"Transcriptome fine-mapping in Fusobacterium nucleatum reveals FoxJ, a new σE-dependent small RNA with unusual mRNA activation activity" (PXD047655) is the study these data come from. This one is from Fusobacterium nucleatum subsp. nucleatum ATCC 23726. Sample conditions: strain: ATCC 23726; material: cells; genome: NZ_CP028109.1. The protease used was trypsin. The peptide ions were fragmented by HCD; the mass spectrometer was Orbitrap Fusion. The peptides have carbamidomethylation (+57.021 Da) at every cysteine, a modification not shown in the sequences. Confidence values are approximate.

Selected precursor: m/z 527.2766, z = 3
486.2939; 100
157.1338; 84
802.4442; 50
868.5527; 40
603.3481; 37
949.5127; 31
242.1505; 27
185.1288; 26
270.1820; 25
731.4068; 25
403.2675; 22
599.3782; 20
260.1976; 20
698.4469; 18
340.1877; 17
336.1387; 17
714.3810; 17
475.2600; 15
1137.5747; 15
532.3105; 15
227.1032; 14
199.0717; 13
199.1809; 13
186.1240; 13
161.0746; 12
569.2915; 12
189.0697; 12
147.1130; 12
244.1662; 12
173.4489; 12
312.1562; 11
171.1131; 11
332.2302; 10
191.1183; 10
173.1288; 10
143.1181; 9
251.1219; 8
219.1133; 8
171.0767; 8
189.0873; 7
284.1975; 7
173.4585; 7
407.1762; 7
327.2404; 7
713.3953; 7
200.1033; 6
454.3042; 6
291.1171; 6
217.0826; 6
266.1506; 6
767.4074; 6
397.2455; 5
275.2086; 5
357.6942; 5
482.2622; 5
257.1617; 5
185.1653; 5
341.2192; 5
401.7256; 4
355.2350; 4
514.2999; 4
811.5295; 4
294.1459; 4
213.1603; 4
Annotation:
* 147.1130 = y1
* 275.2086 = y2
* 332.2302 = y3
* 403.2675 = y4
* 532.3105 = y5
* 603.3481 = y6
* 731.4068 = y7
* 802.4442 = y8
* 401.7256 = y8++
* 949.5127 = y9
* 475.2600 = y9++
* 1137.5747 = y11
* 569.2915 = y11++
* 217.0826 = b2
* 514.2999 = y5-H2O
* 713.3953 = y7-H2O
* 714.3810 = y7-NH3
* 357.6942 = y7-NH3++
* 199.0717 = b2-H2O
* 312.1562 = b3-H2O
* 482.2622 = b5-H2O
* 189.0873 = a2
* 257.1617 = internal AGK
* 284.1975 = internal LIG
* 336.1387 = internal GMF
* 407.1762 = internal GMFA
Peptide: ESLIGMFAQAEAGKK
P(correct): 99%
Modifications: none
Chemical formula: C69H114N18O22S
Monoisotopic mass: 1578.8076 Da
Precursor error: +0.2 ppm
Bonds covered: 11 of 14
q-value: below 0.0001
Protein: Outer membrane autotransporter barrel domain protein (HMPREF0397_0489, D5RBA4)
Protein positions: 2051-2065
Taxon: Fusobacterium nucleatum
Neutral mass: 1578.808 Da
Another precursor seems to contribute: AIGLVIPELK (2+, m/z 526.84): b2 185.1288, b3 242.1505, y2 260.1976, b4 355.2350, b5 454.3042, y4 486.2939, y5 599.3782, y6 698.4469, y7 811.5295, y8 868.5527